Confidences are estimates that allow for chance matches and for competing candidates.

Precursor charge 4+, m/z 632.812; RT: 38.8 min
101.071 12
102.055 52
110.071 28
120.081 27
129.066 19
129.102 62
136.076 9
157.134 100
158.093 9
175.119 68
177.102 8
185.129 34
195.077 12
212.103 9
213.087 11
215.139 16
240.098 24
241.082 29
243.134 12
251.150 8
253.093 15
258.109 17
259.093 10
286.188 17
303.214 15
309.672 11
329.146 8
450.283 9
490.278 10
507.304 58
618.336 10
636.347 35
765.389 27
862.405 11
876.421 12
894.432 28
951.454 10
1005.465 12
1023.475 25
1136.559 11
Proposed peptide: ALEQEKDHLQEALEEEEGFKR, probability 0.99
Theoretical neutral mass: 2527.2191 Da
Explained intensity: 84%
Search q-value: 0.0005
Protein: Myosin motor domain-containing protein (O3P69_018921, A0AAW0SHC1)
Location: 1000-1020
Species: Scylla paramamosain
Observed mass: 2527.219 Da
Stretches of unproven order: A1-L2, E3-H8, L9-A12
Assigned peaks:
a2+	157.134
y1+	175.119
y4+	507.304
E immonium	102.055
y5+	636.347
b2+	185.129
internal EE-H2O	241.082
y7+	894.432
H immonium	110.071
F immonium	120.081
y6+	765.389
y8+	1023.475
internal EQ-H2O	240.098
y2-NH3+	286.188
internal EQ	258.109
internal LE-CO	215.139
y2+	303.214
internal DH	253.093
internal LE	243.134
Q immonium	101.071
y8-H2O+	1005.465
y7-H2O+	876.421
y9+	1136.559
y5-H2O++	309.672
y4-NH3+	490.278
b8+	951.454
internal EE	259.093
y5-H2O+	618.336
y3+	450.283
y1-NH3+	158.093
internal HL	251.150
internal QEA	329.146

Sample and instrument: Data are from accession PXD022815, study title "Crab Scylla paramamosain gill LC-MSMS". Sampled organism(s): Scylla paramamosain. Digestion protease: trypsin. Spectra were recorded on Orbitrap Fusion Lumos using HCD fragmentation.